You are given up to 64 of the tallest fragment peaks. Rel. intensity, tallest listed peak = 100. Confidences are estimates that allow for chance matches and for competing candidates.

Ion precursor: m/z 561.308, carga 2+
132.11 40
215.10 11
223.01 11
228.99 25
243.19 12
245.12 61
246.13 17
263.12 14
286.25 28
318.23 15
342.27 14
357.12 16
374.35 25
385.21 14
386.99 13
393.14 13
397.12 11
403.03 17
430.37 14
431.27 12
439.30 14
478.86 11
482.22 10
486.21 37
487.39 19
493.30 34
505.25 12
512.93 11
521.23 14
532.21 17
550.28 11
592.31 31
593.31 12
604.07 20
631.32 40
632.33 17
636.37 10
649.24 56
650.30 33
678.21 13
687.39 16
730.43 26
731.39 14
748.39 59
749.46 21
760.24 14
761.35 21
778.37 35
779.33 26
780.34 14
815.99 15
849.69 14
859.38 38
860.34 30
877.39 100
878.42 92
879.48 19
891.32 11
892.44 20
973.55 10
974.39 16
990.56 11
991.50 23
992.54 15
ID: VGEVTYVELL 99%
Chemical formula: C52H84N10O17 | Theoretical neutral mass: 1120.6016 Da | Bond coverage: 7 of 9 | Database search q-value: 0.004 | Source protein: Heterogeneous nuclear ribonucleoprotein M (HNRNPM, P52272) | Location: 95-104 | Precursor neutral mass: 1120.601 Da
Peak assignments:
- y1, 132.11
- y2, 245.12
- b3, 286.25
- y3, 374.35
- b4, 385.21
- b5, 486.21
- b6-18, 631.32
- b6-18 iso1, 632.33
- y5, 636.37
- b6, 649.24
- b7-18, 730.43
- b7-18 iso1, 731.39
- b7, 748.39
- b7 iso1, 749.46
- b8-18, 859.38
- b8, 877.39
- b9, 990.56

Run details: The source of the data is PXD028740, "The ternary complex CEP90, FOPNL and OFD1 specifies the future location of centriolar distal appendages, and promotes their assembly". Species sampled: Homo sapiens. Digestion was done with trypsin. MS2 spectra: CID, acquired on Orbitrap Fusion. The fragment scans are low resolution (about ±0.5 m/z).